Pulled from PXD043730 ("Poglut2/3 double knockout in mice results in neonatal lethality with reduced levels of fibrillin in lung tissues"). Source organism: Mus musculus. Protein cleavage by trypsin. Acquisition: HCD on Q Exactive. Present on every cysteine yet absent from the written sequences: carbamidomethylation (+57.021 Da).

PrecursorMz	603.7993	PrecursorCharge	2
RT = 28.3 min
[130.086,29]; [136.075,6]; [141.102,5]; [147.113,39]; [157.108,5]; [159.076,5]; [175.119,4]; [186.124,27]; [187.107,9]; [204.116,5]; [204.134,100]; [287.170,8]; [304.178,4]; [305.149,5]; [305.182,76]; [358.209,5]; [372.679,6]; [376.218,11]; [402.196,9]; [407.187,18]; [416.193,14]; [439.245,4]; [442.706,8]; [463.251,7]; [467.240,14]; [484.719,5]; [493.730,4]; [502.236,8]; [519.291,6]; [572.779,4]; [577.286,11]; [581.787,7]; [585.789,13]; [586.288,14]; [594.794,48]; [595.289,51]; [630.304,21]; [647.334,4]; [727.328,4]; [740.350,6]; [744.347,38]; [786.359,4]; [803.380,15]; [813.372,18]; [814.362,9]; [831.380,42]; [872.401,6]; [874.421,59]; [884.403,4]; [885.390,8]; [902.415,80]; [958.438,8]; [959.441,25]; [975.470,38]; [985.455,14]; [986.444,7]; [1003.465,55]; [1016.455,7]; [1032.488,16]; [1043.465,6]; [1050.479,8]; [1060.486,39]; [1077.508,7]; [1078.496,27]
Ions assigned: 130.086 -> y(1)-NH3, 136.075 -> imm(Y), 147.113 -> y(1), 159.076 -> internal SA, 186.124 -> y(2)-H2O, 187.107 -> y(2)-NH3, 204.134 -> y(2), 287.170 -> y(3)-H2O, 304.178 -> b(2), 305.182 -> y(3), 358.209 -> y(4)-H2O, 372.679 -> b(5)++, 376.218 -> y(4), 407.187 -> b(6)-H2O++, 416.193 -> b(6)++, 439.245 -> a(3), 442.706 -> b(7)-H2O++, 463.251 -> y(5), 467.240 -> b(3), 502.236 -> b(8)++, 594.794 -> parent-H2O++, 595.289 -> parent-NH3++, 630.304 -> b(4), 740.350 -> y(7), 744.347 -> b(5), 803.380 -> a(6), 813.372 -> b(6)-H2O, 831.380 -> b(6), 874.421 -> a(7), 884.403 -> b(7)-H2O, 885.390 -> b(7)-NH3, 902.415 -> b(7), 975.470 -> a(8), 985.455 -> b(8)-H2O, 986.444 -> b(8)-NH3, 1003.465 -> b(8), 1032.488 -> y(9)-H2O, 1043.465 -> b(9)-NH3, 1060.486 -> b(9)
Best candidate: RFYYNSATGK
Match probability: 99%
Mods: none; Precursor error: +0.9 ppm; Share of listed intensity explained: 82%; Bonds covered: 8 of 9